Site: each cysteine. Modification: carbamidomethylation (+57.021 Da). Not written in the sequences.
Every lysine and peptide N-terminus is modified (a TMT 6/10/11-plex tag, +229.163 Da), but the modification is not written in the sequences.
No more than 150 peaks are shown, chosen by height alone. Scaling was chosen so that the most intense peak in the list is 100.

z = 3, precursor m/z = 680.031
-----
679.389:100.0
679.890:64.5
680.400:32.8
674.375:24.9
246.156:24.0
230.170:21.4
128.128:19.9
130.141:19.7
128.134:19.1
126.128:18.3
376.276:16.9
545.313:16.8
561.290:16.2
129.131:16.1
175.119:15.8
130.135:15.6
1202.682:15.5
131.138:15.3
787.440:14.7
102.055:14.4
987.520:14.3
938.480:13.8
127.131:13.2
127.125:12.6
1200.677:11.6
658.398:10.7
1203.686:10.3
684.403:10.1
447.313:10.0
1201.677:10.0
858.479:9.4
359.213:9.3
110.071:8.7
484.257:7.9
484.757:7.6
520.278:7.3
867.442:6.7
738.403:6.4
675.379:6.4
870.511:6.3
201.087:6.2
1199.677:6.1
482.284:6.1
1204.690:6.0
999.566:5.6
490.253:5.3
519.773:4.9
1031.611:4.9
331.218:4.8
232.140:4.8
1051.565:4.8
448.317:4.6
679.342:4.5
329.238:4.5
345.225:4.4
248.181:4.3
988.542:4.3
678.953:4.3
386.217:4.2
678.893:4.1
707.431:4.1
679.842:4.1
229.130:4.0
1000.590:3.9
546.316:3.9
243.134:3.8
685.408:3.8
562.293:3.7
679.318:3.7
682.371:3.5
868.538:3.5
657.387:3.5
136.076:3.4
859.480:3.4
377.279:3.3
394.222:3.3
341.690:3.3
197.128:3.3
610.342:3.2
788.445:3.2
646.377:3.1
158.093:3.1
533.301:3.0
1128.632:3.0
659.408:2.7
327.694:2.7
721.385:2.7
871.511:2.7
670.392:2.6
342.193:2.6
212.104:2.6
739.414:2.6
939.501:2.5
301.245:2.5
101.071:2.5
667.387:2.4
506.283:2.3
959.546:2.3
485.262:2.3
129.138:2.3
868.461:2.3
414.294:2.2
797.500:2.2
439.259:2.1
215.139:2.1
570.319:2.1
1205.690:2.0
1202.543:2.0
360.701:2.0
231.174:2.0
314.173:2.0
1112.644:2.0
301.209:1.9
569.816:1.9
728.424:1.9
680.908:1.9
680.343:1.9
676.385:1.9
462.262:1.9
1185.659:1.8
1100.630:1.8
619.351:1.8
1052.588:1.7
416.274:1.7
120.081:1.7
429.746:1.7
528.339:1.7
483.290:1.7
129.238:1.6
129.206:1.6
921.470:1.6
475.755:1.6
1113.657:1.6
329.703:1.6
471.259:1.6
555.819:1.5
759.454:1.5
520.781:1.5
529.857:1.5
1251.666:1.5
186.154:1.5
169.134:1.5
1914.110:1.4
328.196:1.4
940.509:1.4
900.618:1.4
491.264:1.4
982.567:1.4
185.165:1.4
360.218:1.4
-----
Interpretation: VSELEAELAEQQHLGR (confidence 0.99)
Modified residues: only the fixed ones
Elemental formula: C84[13C]4H145N24[15N]O30
Monoisotopic mass: 2037.0694 Da
Matched intensity: 36%
Backbone bonds with an ion: 15 of 15
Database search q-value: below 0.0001
Protein match: Huntingtin interacting protein 1 (Hip1, A0ABK0LGQ7)
Location: 420-435
Protein's organism: Rattus norvegicus
Residues the ladder does not order: none
Matched peaks:
tag ion	230.170
reporter	128.128
reporter	130.141
reporter	128.134
reporter	126.128
b3	545.313
reporter	129.131
y1	175.119
reporter	130.135
reporter	131.138
b5	787.440
imm E	102.055
b7	987.520
y8	938.480
reporter	127.131
reporter	127.125
b4	658.398
b6	858.479
imm H	110.071
y7	867.442
y6	738.403
y4	482.284
y2	232.140
y9	1051.565
b1	329.238
y3	345.225
b3 M+1	546.316
b6 M+1	859.480
y5	610.342
b5 M+1	788.445
y1-NH3	158.093
a1	301.245
imm Q	101.071
reporter	129.138
tag ion M+1	231.174
internal-LEA	314.173
b2	416.274
y4 M+1	483.290

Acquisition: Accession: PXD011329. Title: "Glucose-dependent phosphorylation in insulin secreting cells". The sample derives from Rattus norvegicus. Conditions of this sample: strain: INS-1E; material: cell lysate; medium: Krebs-Ringer bicarbonate HEPES buffer; multiplexed conditions: high glucose 16.7 mM and low glucose 2.5 mM at 5, 30 and 60 min. Proteins were digested with trypsin. The instrument in this experiment was LTQ Orbitrap Elite.